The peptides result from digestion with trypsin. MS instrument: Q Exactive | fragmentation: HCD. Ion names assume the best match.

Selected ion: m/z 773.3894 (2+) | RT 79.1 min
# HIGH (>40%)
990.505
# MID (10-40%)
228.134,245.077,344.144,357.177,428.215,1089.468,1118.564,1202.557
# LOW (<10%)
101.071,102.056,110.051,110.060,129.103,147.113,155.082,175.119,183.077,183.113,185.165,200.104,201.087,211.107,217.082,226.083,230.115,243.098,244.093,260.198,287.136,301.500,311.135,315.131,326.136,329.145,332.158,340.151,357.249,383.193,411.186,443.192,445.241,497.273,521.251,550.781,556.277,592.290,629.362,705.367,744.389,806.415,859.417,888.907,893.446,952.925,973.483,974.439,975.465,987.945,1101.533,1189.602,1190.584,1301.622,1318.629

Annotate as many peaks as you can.
y1 +R (175.119) | y4 +TNM (521.251) | y5 +A (592.290) | y6 +I (705.367) | y7 +T (806.415) | y8 +S (893.446) | y9 +P (990.505) | y10 +Q (1118.564) | y11 +A (1189.602) | y12 +E (1318.629) | b2 +LN (228.134) | b3 +E (357.177) | b4 +A (428.215) | b5 +Q (556.277) | y9-NH3 (973.483) | y10-NH3 (1101.533) | y10-H2O++ (550.781) | y12-NH3 (1301.622) | b2-NH3 (211.107) | b3-NH3 (340.151) | b4-NH3 (411.186) | int(EA-H2O) (183.077) | int(AQ) (200.104) | int(EA) (201.087) | int(NE-H2O) (226.083) | int(NE) (244.093) | int(ATN) (287.136) | int(EAQ-H2O) (311.135) | int(NEA) (315.131) | int(EAQ) (329.145) | int(NEAQ) (443.192) | immonium Q (101.071) | immonium E (102.056)

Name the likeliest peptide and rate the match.
LNEAQPSTIATNMR
Reliability: 99%

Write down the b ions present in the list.
b2, b3, b4 and b5.